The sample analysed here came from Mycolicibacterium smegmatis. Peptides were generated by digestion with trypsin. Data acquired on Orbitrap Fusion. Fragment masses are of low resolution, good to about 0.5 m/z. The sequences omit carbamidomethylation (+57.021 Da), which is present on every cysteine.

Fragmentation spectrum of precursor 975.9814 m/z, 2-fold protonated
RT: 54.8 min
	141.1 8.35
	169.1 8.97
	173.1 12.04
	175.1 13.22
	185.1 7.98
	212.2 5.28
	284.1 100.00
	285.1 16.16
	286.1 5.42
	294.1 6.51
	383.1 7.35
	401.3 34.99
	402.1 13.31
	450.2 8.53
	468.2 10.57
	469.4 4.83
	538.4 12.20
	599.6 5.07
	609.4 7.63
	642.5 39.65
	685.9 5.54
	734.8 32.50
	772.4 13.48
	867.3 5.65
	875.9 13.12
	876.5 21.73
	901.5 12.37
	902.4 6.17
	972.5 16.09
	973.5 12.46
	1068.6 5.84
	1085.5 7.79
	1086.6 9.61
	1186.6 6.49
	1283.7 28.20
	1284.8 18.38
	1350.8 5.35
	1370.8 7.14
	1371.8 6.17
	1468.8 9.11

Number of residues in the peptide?
Length: 18 residues.

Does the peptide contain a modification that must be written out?
No, nothing to report.

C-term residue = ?
R, that is, arginine.

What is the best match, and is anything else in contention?
  SLPADPSPTLAEYAHPER [confident, 99%]

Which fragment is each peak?
y(1) +R: 175.1
y(3) +PE: 401.3
y(4) +H: 538.4
y(5) +A: 609.4
y(6) +Y: 772.4
y(7) +E: 901.5
y(8) +A: 972.5
y(9) +L: 1085.5
y(10) +T: 1186.6
y(11) +P: 1283.7
y(11)++: 642.5
y(12) +S: 1370.8
y(12)++: 685.9
y(13)++ +P: 734.8
y(16)++ +PAD: 875.9
y(3)-H2O: 383.1
y(9)-NH3: 1068.6
a(2): 173.1
y(3) 13C: 402.1
y(7) 13C: 902.4
y(8) 13C: 973.5
y(11) 13C: 1284.8
y(12) 13C: 1371.8

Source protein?
Sulfurtransferase (MSMEG_1809, A0QTE3), residues 2 to 19.